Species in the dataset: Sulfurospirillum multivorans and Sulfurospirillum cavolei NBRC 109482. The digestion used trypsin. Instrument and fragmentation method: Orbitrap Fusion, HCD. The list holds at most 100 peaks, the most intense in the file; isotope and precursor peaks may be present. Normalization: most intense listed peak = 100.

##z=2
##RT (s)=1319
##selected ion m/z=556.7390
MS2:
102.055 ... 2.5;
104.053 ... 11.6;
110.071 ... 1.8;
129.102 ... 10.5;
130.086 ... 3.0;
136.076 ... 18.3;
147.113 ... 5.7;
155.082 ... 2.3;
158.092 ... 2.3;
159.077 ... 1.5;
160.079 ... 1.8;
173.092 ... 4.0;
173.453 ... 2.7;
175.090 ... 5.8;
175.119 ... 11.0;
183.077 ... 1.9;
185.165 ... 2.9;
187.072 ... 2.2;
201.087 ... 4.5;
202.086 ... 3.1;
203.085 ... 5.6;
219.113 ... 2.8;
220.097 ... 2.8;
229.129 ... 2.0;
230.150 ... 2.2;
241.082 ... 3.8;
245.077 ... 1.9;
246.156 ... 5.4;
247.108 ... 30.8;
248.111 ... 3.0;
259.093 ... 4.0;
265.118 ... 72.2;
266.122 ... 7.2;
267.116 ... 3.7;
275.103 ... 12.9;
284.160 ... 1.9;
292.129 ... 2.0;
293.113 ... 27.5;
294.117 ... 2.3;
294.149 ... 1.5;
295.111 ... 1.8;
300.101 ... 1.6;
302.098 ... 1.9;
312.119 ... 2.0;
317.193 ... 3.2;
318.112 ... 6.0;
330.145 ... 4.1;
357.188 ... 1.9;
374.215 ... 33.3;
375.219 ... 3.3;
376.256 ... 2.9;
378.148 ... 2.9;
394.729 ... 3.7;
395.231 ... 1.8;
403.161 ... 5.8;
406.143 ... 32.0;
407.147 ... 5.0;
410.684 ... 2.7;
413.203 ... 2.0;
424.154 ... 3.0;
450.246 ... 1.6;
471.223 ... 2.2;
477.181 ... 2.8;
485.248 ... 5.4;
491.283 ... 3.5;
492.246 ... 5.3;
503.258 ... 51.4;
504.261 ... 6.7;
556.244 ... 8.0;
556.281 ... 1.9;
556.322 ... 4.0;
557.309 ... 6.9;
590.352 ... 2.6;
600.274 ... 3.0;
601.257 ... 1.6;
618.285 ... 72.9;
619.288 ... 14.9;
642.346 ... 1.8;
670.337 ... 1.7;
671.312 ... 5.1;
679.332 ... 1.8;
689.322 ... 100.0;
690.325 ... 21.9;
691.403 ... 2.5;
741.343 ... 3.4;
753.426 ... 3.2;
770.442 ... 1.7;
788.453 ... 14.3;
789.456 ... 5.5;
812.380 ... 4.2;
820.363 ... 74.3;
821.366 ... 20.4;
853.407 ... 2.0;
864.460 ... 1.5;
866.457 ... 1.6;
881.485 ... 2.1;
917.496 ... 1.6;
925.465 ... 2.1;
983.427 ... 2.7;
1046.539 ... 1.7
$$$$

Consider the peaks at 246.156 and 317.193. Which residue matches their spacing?
A residue mass of 71.037, that of alanine (A), matches the observed gap of 71.037.

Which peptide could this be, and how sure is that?
1) EYMADEGAAR	0.99

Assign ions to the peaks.
102.055 [a1] | 104.053 [imm M] | 136.076 [imm Y] | 158.092 [y1-NH3] | 159.077 [AD-CO internal] | 175.090 [MA-CO internal] | 175.119 [y1] | 187.072 [AD internal] | 203.085 [MA internal] | 229.129 [y2-NH3] | 245.077 [DE internal] | 246.156 [y2] | 265.118 [a2] | 266.122 [a2 isotope] | 267.116 [YM-CO internal] | 275.103 [b2-H2O] | 293.113 [b2] | 294.117 [b2 isotope] | 295.111 [YM internal] | 302.098 [DEG internal] | 317.193 [y3] | 318.112 [MAD internal] | 357.188 [y4-NH3] | 374.215 [y4] | 375.219 [y4 isotope] | 406.143 [b3-H2O] | 407.147 [b3-H2O isotope] | 410.684 [y8 2+] | 424.154 [b3] | 477.181 [b4-H2O] | 485.248 [y5-H2O] | 503.258 [y5] | 504.261 [y5 isotope] | 600.274 [y6-H2O] | 601.257 [y6-NH3] | 618.285 [y6] | 619.288 [y6 isotope] | 671.312 [y7-H2O] | 689.322 [y7] | 690.325 [y7 isotope] | 820.363 [y8] | 821.366 [y8 isotope] | 983.427 [y9]

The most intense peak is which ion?
At m/z 689.322: y7, corresponding to the last 7 residues (ADEGAAR), charge 1+.

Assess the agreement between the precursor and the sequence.
The calculated m/z comes out at 556.7375, for an error of +2.7 ppm.

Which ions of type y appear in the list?
y1, y2, y3, y4, y5, y6, y7, y8 and y9.

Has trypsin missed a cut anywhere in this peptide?
The peptide contains none.